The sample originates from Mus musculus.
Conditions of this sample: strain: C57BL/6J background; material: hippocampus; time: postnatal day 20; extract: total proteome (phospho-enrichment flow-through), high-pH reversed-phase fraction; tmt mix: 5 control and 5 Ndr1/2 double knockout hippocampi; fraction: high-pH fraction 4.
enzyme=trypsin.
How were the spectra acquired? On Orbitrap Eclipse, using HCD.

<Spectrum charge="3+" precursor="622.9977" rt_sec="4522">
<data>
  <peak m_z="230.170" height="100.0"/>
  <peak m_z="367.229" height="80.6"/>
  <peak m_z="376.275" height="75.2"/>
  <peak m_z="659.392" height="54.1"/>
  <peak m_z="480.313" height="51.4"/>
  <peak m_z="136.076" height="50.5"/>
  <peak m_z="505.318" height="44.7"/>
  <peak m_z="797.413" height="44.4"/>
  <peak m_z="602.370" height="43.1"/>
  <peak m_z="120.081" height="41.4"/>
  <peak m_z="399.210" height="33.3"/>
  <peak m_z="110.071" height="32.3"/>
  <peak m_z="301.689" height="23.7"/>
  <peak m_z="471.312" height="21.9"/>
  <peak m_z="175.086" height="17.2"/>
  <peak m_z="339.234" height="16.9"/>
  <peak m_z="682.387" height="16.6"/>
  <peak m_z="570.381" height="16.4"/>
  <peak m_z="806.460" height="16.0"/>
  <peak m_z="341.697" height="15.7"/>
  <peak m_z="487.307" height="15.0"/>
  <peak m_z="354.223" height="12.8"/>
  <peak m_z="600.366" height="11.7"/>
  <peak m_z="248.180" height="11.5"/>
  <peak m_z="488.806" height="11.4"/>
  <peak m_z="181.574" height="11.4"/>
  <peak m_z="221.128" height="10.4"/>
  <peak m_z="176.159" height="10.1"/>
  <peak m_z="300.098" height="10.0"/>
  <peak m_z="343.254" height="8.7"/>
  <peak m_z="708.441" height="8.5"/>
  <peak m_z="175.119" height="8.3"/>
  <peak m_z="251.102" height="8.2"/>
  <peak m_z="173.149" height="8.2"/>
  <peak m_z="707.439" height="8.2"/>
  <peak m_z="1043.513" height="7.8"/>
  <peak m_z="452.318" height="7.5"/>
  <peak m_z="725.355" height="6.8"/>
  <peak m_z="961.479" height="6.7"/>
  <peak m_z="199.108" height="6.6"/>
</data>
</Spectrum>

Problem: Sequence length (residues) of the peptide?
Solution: The peptide has 11 residues.

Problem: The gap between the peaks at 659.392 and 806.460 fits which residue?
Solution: The two peaks differ by 147.068; this matches phenylalanine (F), residue mass 147.068.

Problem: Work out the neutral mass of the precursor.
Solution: M = (m/z − 1.00728) × 3 = 1865.971 Da.

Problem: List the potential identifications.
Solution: [+229.1629]-HLW[+15.9949]DYTFGPEK[+229.1629]
Certainty: good

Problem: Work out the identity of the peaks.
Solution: 110.071 (imm H); 120.081 (imm F); 136.076 (imm Y); 230.170 (cleaved tag); 301.689 (y3²⁺); 339.234 (a1); 341.697 (b3²⁺); 367.229 (b1); 376.275 (y1); 399.210 (b4²⁺); 452.318 (a2); 480.313 (b2); 487.307 (y2-H2O); 505.318 (y2); 602.370 (y3); 659.392 (y4); 682.387 (b3); 797.413 (b4); 806.460 (y5); 1043.513 (b6-H2O)

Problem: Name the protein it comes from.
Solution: Actin-related protein 2 (Actr2, P61161), residues 87 to 97 (other genes whose proteins hold it: 1).

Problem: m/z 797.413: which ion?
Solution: At m/z 797.413 the ion is b4, which denotes the first 4 residues (HLWD), charge 1+.